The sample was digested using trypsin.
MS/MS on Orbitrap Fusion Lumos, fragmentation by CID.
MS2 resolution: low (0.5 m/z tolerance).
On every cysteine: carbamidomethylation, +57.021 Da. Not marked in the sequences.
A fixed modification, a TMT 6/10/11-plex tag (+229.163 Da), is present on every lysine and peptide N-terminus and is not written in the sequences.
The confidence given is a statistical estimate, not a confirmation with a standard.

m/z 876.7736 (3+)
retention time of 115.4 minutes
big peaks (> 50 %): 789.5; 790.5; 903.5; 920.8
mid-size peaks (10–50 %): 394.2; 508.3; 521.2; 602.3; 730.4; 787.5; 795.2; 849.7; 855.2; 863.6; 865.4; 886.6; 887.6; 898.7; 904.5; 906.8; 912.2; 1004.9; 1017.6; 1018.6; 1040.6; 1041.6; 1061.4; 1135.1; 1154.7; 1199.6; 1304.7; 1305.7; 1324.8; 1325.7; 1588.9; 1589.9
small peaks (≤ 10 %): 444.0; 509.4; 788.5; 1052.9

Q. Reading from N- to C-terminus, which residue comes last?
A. R, that is, arginine.

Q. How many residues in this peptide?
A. The peptide is 23 residues long.

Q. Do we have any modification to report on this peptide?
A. Nope.

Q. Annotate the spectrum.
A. 789.5 is y7 | 920.8 is b16++ | 903.5 is y8 | 790.5 is y7 M+1 | 1040.6 is y9 | 863.6 is b15++ | 904.5 is y8 M+1 | 795.2 is b14++ | 886.6 is b7 | 787.5 is b6 | 1061.4 is b19++ | 602.3 is b4 | 508.3 is y4 | 1017.6 is b8 | 730.4 is b5 | 1304.7 is b11 | 1305.7 is b11 M+1 | 1588.9 is b14 | 394.2 is b6++ | 1324.8 is y12 | 887.6 is b7 M+1 | 444.0 is b7++ | 788.5 is b6 M+1

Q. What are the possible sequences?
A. {"DTGVQGVMSAEGNLHNPALFEGR": "confident, 99%"}

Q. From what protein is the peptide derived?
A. tRNA-dihydrouridine(16/17) synthase [NAD(P)(+)]-like (DUS1L, Q6P1R4), residues 223 to 245.

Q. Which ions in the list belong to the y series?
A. y4, y7, y8, y9 and y12.

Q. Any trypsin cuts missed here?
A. Missed cleavages: none.